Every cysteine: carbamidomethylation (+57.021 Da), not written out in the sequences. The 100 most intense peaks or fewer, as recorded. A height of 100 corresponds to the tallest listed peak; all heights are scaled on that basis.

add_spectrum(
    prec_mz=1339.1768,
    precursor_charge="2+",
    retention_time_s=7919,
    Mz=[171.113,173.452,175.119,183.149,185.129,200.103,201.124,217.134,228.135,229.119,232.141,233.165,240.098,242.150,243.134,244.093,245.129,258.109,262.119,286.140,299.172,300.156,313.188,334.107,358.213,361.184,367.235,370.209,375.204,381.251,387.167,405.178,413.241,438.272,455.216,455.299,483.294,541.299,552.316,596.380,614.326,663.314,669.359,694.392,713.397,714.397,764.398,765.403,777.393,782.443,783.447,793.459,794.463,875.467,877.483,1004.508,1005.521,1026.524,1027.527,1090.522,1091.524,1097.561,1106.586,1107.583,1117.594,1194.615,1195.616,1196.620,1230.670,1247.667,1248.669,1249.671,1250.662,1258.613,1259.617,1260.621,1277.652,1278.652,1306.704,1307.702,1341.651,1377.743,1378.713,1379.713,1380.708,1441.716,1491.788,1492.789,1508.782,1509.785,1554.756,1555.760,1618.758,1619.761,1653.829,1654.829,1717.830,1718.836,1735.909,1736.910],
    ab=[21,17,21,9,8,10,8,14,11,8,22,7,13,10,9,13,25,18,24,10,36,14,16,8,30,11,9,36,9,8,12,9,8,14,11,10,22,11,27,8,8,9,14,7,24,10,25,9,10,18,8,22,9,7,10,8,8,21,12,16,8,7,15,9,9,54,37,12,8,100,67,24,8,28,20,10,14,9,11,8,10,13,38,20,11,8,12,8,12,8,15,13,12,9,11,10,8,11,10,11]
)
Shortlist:
  FNIYSGSLTWMASITQLPDYTIR | 90%
Modified residues: none; Elemental formula: C123H185N29O36S; Mass error: +5.0 ppm; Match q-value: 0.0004; Source protein: Autotransporter domain-containing protein (HMPREF0397_1624, D5REI9); Species: Fusobacterium nucleatum; Observed mass: 2676.339 Da; Order not fixed by the main ion series: F1-N2, Y4-W10, S13-I14, T15-Q16, P18-D19, Y20-I22
Peak identities: 175.119 -> y1+ | 552.316 -> y4+ | 764.398 -> y6+ | 877.483 -> y7+ | 1106.586 -> y9+ | 1306.704 -> y11+ | 1377.743 -> y12+ | 1508.782 -> y13+ | 262.119 -> b2+ | 375.204 -> b3+ | 765.403 -> y6+ isotope | 1107.583 -> y9+ isotope | 1307.702 -> y11+ isotope | 1509.785 -> y13+ isotope

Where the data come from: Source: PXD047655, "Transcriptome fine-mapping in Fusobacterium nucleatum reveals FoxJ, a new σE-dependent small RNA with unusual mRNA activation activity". The sample material stems from Fusobacterium nucleatum subsp. nucleatum ATCC 23726. The sample: strain: ATCC 23726; material: cells; genome: NZ_CP028109.1. Digestion: trypsin. Run on Orbitrap Fusion, fragmented with HCD.